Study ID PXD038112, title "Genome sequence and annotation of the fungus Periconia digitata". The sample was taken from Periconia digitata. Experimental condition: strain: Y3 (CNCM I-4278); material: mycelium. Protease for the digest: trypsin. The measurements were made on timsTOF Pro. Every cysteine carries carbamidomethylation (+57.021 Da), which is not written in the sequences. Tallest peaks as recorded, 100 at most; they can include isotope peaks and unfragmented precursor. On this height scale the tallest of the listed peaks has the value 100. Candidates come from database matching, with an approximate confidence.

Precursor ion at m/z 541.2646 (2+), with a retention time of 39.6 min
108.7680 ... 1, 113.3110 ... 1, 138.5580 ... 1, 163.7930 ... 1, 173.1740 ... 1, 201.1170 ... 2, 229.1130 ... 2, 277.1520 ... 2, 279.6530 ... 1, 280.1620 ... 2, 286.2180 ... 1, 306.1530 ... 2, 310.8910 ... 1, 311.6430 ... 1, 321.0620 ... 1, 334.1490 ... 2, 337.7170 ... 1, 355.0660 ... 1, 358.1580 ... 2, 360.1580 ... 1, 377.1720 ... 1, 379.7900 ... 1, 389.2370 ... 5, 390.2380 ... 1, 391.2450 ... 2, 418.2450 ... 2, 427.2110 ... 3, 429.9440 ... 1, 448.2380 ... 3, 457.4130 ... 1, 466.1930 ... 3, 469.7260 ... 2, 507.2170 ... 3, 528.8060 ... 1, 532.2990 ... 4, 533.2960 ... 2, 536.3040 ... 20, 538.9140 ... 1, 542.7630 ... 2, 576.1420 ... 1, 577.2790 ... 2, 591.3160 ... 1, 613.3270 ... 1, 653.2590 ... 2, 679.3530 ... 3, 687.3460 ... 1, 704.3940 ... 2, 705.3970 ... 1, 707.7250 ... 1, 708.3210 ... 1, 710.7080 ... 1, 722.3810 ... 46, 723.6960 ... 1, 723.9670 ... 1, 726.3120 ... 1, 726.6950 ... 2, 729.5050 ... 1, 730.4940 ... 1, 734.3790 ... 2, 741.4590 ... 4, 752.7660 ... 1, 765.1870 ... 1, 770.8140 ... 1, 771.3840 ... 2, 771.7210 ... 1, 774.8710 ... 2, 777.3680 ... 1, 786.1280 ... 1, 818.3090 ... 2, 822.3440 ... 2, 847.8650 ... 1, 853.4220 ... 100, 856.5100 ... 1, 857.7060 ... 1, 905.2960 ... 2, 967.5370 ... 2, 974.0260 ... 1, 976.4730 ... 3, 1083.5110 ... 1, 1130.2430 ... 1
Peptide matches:
- DLMWFLEK 0.99
Mods: none | Calculated mass: 1080.5314 Da | Precursor mass error: -15.5 ppm | Intensity explained: 67% | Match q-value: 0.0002 | Protein match: BHLH domain-containing protein (PDIGIT_LOCUS1072, A0A9W4U2U4) | Residues whose order the peaks leave open: D1-L2, L6-K8
Assignments: 360.1580: b3, 389.2370: y3, 390.2380: y3 M+1, 427.2110: y6^2+, 536.3040: y4, 722.3810: y5, 853.4220: y6